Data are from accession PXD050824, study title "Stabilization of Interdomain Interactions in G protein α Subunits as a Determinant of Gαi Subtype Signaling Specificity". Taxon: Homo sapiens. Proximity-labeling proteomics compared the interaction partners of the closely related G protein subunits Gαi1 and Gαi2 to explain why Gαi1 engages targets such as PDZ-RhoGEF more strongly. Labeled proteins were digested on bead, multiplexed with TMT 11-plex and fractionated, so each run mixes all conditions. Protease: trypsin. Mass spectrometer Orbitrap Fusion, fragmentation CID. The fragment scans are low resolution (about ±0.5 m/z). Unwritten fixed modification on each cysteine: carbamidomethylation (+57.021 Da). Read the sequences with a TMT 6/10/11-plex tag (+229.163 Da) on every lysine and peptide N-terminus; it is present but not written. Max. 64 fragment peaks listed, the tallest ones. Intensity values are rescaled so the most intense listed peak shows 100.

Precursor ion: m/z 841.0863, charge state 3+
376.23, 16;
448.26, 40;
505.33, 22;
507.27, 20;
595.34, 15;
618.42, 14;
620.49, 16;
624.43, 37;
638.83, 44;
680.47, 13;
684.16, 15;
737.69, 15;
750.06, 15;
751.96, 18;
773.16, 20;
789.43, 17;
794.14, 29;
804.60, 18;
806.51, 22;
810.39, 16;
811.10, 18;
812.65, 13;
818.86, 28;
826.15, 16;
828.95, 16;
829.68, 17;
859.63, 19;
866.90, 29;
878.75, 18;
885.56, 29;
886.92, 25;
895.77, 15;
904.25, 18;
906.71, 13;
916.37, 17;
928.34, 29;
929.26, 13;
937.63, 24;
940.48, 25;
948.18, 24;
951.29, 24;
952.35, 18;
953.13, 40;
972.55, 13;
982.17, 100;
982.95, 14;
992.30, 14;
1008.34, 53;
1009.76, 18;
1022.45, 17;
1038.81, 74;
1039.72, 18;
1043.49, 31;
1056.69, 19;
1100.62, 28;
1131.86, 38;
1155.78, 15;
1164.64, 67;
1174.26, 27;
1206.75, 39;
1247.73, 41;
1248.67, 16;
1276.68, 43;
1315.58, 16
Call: TLSSLFNTICMSGEMLANFR
ID confidence: good, 90%
Molecular formula: C106[13C]4H178N27[15N]O33S3
Calculated mass: 2520.2378 Da
Backbone bonds with an ion: 11 of 19
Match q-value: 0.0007
Organism: Homo sapiens
Measured neutral mass: 2520.237 Da
Interpreted peaks: 507.27 y4; 620.49 y5 +L; 376.23 y6^2 +M; 937.63 y8 +GE; 1315.58 y11 +CMS; 895.77 y15^2; 618.42 b4; 1206.75 b9; 684.16 b10^2 +C; 1008.34 b16^2; 1043.49 b17^2 +A; 1100.62 b18^2 +N; 1174.26 b19^2 +F; 812.65 b13-H2O^2